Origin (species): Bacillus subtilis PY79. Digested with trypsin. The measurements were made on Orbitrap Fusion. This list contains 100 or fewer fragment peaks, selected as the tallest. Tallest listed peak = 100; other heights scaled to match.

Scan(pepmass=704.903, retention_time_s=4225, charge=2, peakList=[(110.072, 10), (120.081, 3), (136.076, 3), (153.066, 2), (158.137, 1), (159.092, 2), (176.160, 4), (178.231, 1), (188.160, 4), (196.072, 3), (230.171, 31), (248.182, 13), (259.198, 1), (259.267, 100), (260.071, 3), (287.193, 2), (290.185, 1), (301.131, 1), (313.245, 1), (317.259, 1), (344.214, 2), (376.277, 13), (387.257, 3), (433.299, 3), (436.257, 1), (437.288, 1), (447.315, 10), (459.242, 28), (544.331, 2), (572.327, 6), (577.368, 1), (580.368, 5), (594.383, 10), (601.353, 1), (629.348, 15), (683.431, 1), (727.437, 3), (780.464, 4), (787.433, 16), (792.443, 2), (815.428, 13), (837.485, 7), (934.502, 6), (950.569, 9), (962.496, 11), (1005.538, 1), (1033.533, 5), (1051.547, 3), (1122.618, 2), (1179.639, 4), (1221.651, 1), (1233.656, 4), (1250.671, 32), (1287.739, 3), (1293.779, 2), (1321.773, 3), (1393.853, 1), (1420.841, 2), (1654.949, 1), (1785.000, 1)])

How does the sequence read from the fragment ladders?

A neutral mass of 1407.791 Da follows from the precursor at m/z 704.903 with charge 2+.

Here is the y series, read from the C-terminus and starting from water plus a proton (19.018):
y1 376.277: +357.259 = K(+229.16)
y2 447.315: +71.038 = A
y3 594.383: +147.068 = F
y4 780.464: +186.081 = W
y5 837.485: +57.021 = G
y6 950.569: +113.084 = L/I
y8 1122.618: +172.049 = a gap that may be D + G (this step gives no order)
The whole peptide (MH+) lies 286.18 above the last y ion, matching G with the terminal +229.16

Here is the b series, read from the N-terminus and starting from a proton (1.007):
b1 287.193: +286.186 = G with the terminal +229.16
b2 344.214: +57.021 = G
b3 459.242: +115.028 = D
b4 572.327: +113.085 = L/I
b5 629.348: +57.021 = G
b6 815.428: +186.080 = W
b7 962.496: +147.068 = F
b8 1033.533: +71.037 = A
MH+ - H2O - last b ion: 357.26 = K(+229.16)

Calculated mass 1407.792 Da; matched peptide (tmt)-GGDLGWFAK(tmt). The mass differences alone cannot distinguish L from I.

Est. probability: 99%
Peaks accounted for: 120.081 [imm(F)], 159.092 [imm(W)], 230.171 [tag ion], 259.198 [a1], 287.193 [b1], 344.214 [b2], 376.277 [y1], 447.315 [y2], 459.242 [b3], 544.331 [a4], 572.327 [b4], 594.383 [y3], 601.353 [a5], 629.348 [b5], 780.464 [y4], 787.433 [a6], 815.428 [b6], 837.485 [y5], 934.502 [a7], 950.569 [y6], 962.496 [b7], 1005.538 [a8], 1033.533 [b8], 1122.618 [y8]